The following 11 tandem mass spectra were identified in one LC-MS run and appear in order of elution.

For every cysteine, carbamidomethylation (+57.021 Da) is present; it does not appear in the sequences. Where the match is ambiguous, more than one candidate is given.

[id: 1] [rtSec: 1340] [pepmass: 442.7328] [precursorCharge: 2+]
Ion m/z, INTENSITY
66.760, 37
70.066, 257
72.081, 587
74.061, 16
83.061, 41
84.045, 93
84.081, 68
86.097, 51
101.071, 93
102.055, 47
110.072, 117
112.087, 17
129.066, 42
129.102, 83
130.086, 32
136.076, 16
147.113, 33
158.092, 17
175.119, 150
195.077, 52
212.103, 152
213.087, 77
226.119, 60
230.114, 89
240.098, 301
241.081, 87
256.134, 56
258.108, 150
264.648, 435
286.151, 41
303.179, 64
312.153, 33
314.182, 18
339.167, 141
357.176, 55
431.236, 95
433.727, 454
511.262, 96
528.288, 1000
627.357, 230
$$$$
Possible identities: {"QEVPQQR": "confident, 99%"}
Peak labels: 175.12 [y1]; 303.18 [y2]; 431.24 [y3]; 528.29 [y4]; 264.65 [y4 2+]; 627.36 [y5]; 314.18 [y5 2+]; 258.11 [b2]; 357.18 [b3]; 158.09 [y1-NH3]; 286.15 [y2-NH3]; 511.26 [y4-NH3]; 256.13 [y4-NH3 2+]; 240.10 [b2-H2O]; 241.08 [b2-NH3]; 339.17 [b3-H2O]; 101.07 [a1]; 230.11 [a2]; 433.73 [prec-H2O 2+]; 226.12 [int(PQ)]; 70.07 [P immonium]; 72.08 [V immonium]; 84.05 [E-H2O immonium]; 102.06 [E immonium]; 112.09 [R-NH3 immonium]

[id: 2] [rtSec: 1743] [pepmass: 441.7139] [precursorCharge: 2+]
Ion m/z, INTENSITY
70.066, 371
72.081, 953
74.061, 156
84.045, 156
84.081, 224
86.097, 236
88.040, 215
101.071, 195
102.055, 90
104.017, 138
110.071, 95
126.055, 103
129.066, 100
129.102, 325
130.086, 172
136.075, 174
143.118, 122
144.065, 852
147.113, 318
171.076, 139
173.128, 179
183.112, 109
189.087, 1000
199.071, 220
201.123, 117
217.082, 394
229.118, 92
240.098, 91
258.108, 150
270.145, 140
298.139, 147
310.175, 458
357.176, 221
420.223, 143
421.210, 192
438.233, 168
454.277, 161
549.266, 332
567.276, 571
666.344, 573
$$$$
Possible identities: {"DTVEQYK": "confident, 99%"}
Peak labels: 147.11 [y1]; 310.18 [y2]; 438.23 [y3]; 567.28 [y4]; 666.34 [y5]; 217.08 [b2]; 129.10 [y1-H2O]; 130.09 [y1-NH3]; 420.22 [y3-H2O]; 421.21 [y3-NH3]; 549.27 [y4-H2O]; 199.07 [b2-H2O]; 298.14 [b3-H2O]; 88.04 [a1]; 189.09 [a2]; 173.13 [int(TV-CO)]; 183.11 [int(TV-H2O)]; 201.12 [int(TV)]; 229.12 [int(VE)]; 240.10 [int(EQ-H2O)]; 258.11 [int(EQ)]; 357.18 [int(VEQ)]; 72.08 [V immonium]; 74.06 [T immonium]; 84.05 [E-H2O immonium]; 84.08 [K-NH3 immonium]; 101.07 [Q immonium]; 102.06 [E immonium]; 136.08 [Y immonium]

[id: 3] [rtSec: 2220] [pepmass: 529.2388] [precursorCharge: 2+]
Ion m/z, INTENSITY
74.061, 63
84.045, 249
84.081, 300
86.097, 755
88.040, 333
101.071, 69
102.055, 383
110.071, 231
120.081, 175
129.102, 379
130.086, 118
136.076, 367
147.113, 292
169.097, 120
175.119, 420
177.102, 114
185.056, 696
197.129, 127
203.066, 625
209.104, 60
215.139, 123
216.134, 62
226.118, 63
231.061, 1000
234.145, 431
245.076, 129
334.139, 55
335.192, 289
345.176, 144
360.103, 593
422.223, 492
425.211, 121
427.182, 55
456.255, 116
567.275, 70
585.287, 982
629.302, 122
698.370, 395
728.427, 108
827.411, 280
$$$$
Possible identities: {"DDEIYSTSK": "confident, 99%"}
Peak labels: 147.11 [y1]; 234.15 [y2]; 335.19 [y3]; 422.22 [y4]; 585.29 [y5]; 698.37 [y6]; 827.41 [y7]; 231.06 [b2]; 360.10 [b3]; 129.10 [y1-H2O]; 130.09 [y1-NH3]; 216.13 [y2-H2O]; 567.28 [y5-H2O]; 88.04 [a1]; 203.07 [a2]; 245.08 [int(DE)]; 74.06 [T immonium]; 84.05 [E-H2O immonium]; 84.08 [K-NH3 immonium]; 86.10 [L/I immonium]; 102.06 [E immonium]; 136.08 [Y immonium]

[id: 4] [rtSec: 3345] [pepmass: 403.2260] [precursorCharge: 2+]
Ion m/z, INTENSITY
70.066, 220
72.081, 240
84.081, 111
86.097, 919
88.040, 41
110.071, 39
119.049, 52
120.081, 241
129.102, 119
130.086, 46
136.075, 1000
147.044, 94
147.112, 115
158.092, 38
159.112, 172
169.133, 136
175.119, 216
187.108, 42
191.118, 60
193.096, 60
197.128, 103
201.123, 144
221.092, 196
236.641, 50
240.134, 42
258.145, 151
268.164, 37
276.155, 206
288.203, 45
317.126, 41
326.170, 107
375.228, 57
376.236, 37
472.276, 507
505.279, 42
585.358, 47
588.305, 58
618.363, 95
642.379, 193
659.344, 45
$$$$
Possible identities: {"YGLPVEK": "confident, 99%"}
Peak labels: 147.11 [y1]; 276.16 [y2]; 472.28 [y4]; 236.64 [y4 2+]; 585.36 [y5]; 642.38 [y6]; 221.09 [b2]; 659.34 [b6]; 129.10 [y1-H2O]; 130.09 [y1-NH3]; 258.15 [y2-H2O]; 193.10 [a2]; 169.13 [int(PV-CO)]; 197.13 [int(PV)]; 268.16 [int(GLP)]; 326.17 [int(PVE)]; 70.07 [P immonium]; 72.08 [V immonium]; 84.08 [K-NH3 immonium]; 86.10 [L/I immonium]; 136.08 [Y immonium]

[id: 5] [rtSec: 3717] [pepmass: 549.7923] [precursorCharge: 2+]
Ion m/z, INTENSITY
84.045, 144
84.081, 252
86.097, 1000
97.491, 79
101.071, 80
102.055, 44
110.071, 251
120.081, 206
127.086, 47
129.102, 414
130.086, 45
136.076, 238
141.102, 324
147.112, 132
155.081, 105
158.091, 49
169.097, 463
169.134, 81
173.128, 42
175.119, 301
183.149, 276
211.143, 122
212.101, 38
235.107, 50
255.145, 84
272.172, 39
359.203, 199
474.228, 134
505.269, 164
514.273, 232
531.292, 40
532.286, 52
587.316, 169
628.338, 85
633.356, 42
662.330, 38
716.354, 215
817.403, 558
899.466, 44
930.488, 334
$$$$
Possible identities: {"APLTELDSPR": "confident, 99%"}
Peak labels: 175.12 [y1]; 272.17 [y2]; 359.20 [y3]; 474.23 [y4]; 587.32 [y5]; 716.35 [y6]; 817.40 [y7]; 930.49 [y8]; 514.27 [y9 2+]; 169.10 [b2]; 158.09 [y1-NH3]; 255.15 [y2-NH3]; 505.27 [y9-H2O 2+]; 141.10 [a2]; 183.15 [int(PL-CO)]; 211.14 [int(PL)]; 84.05 [E-H2O immonium]; 86.10 [L/I immonium]; 102.06 [E immonium]

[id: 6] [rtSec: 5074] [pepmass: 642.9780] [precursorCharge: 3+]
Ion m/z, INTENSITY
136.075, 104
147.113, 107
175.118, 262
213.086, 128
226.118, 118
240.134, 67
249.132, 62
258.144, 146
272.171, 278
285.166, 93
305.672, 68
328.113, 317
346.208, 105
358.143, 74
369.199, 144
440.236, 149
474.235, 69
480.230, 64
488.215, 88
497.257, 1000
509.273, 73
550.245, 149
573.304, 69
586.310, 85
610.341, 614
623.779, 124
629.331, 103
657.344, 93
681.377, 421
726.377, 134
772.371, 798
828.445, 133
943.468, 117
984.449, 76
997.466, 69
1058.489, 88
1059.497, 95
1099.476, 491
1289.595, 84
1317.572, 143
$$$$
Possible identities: {"AGRPGFADPDDFALGAGHR": "confident, 99%"}
Peak labels: 175.12 [y1]; 369.20 [y3]; 440.24 [y4]; 497.26 [y5]; 249.13 [y5 2+]; 610.34 [y6]; 305.67 [y6 2+]; 681.38 [y7]; 828.45 [y8]; 943.47 [y9]; 1058.49 [y10]; 285.17 [b3]; 586.31 [b6]; 657.34 [b7]; 772.37 [b8]; 984.45 [b10]; 1099.48 [b11]; 550.25 [b11 2+]; 623.78 [b12 2+]; 1317.57 [b13]; 480.23 [y5-NH3]; 1289.60 [a13]; 213.09 [int(DP)]; 328.11 [int(DPD)]; 488.22 [int(PGFAD)]; 1059.50 [y10 isotope]

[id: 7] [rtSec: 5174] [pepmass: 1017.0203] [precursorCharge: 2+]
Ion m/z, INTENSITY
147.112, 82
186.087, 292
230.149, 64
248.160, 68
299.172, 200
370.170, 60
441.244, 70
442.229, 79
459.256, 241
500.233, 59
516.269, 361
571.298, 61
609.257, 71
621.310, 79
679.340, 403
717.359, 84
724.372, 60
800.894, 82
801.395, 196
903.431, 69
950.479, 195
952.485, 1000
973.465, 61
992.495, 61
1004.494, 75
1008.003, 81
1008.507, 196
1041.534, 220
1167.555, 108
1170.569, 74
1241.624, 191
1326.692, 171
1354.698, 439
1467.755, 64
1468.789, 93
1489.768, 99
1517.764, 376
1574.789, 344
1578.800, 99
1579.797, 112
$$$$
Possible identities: {"VFLRPSPEDEAIYGPNTK": "fairly confident, 90%"}
Peak labels: 147.11 [y1]; 248.16 [y2]; 459.26 [y4]; 679.34 [y6]; 992.50 [y9]; 1041.53 [b9]; 1170.57 [b10]; 1241.62 [b11]; 621.31 [b11 2+]; 1354.70 [b12]; 1517.76 [b13]; 1574.79 [b14]; 230.15 [y2-H2O]; 441.24 [y4-H2O]; 442.23 [y4-NH3]; 1489.77 [a13]; 1008.51 [prec-NH3 2+]; 370.17 [int(GPNT)]

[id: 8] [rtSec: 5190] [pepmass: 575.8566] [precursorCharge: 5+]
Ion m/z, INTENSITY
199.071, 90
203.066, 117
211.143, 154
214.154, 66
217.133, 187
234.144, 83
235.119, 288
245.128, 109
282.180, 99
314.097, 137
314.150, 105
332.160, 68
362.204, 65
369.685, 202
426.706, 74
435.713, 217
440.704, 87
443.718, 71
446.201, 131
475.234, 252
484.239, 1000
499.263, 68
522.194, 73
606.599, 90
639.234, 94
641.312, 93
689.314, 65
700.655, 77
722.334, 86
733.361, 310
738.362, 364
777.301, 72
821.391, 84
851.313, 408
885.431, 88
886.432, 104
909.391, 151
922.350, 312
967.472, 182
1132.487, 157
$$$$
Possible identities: {"DSEPFSNPLAPDGHDVDDPHSFHQSK": "fairly confident, 90%"}
Peak labels: 234.14 [y2]; 362.20 [y3]; 499.26 [y4]; 733.36 [y6]; 245.13 [y6 3+]; 435.71 [y7 2+]; 967.47 [y8]; 484.24 [y8 2+]; 909.39 [y16 2+]; 606.60 [y16 3+]; 203.07 [b2]; 777.30 [b7]; 426.71 [y7-H2O 2+]; 475.23 [y8-H2O 2+]; 314.10 [b3-H2O]; 211.14 [int(PL)]; 235.12 [int(PH)]; 282.18 [int(PLA)]; 314.15 [int(PFS-H2O)]; 332.16 [int(PFS)]; 446.20 [int(PFSN)]; 522.19 [int(PDGHD)]

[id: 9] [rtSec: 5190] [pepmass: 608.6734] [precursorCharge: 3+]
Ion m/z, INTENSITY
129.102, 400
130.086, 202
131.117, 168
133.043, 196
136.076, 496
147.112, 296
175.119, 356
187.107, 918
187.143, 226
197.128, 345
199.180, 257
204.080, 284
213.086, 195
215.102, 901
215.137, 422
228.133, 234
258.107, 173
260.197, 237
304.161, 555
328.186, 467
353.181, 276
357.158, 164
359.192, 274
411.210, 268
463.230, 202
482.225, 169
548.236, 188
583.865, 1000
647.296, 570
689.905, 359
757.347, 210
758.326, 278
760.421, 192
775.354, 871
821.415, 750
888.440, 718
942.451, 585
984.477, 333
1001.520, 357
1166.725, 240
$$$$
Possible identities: {"LTCAPDPSTVRPVAVLK": "fairly confident, 90%"}
Peak labels: 147.11 [y1]; 260.20 [y2]; 1166.73 [y11]; 583.87 [y11 2+]; 689.91 [y13 2+]; 215.14 [b2]; 129.10 [y1-H2O]; 130.09 [y1-NH3]; 197.13 [b2-H2O]; 357.16 [b3-H2O]; 187.14 [a2]; 133.04 [C(cam) immonium]

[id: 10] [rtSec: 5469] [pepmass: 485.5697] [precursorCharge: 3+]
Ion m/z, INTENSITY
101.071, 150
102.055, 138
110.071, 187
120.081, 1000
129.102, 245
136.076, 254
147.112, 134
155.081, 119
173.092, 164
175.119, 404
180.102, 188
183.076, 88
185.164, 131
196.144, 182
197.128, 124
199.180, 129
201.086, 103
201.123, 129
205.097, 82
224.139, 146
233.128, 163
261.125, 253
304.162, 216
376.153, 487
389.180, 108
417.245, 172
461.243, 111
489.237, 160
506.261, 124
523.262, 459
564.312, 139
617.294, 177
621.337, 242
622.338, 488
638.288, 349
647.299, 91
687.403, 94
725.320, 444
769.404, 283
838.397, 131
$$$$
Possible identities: {"LM[+15.9949]DLQLSDSNFR": "confident, 99%"}
Peak labels: 175.12 [y1]; 523.26 [y4]; 638.29 [y5]; 725.32 [y6]; 838.40 [y7]; 261.13 [b2]; 376.15 [b3]; 489.24 [b4]; 617.29 [b5]; 197.13 [b2-CH4SO]; 233.13 [a2]; 461.24 [a4]; 201.12 [int(LS)]; 101.07 [Q immonium]; 120.08 [F immonium]

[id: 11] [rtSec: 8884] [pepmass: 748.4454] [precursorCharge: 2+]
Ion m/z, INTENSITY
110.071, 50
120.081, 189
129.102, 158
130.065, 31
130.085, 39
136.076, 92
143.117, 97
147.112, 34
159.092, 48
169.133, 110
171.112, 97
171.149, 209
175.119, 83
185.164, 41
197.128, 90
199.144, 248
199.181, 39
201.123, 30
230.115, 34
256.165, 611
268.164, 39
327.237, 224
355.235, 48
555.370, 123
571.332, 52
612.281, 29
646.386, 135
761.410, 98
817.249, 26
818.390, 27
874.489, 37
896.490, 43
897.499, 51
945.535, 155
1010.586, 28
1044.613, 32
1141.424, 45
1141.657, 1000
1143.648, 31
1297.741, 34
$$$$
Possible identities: {"VVGVPVALDLITSGR": "confident, 99%"}
Peak labels: 175.12 [y1]; 646.39 [y6]; 761.41 [y7]; 874.49 [y8]; 945.54 [y9]; 1044.61 [y10]; 1141.66 [y11]; 571.33 [y11 2+]; 1297.74 [y13]; 199.14 [b2]; 256.17 [b3]; 355.24 [b4]; 171.15 [a2]; 327.24 [a4]; 143.12 [int(VA-CO)]; 169.13 [int(VP-CO)]; 171.11 [int(VA)]; 197.13 [int(VP)]; 268.16 [int(PVA)]

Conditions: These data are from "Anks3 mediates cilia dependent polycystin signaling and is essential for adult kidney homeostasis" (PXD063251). The sample was prepared from Mus musculus. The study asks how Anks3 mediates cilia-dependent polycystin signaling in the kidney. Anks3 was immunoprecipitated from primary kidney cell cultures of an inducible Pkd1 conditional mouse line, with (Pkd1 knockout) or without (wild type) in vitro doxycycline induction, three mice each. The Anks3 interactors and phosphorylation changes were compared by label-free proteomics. Sample conditions: strain: Pkd1 flox/flox; Pax8rtTA; TetOCre; material: primary kidney cell culture; extract: anti-Anks3 immunoprecipitate, 75 kDa gel band. The digesting enzyme was trypsin. The instrument was Q Exactive Plus.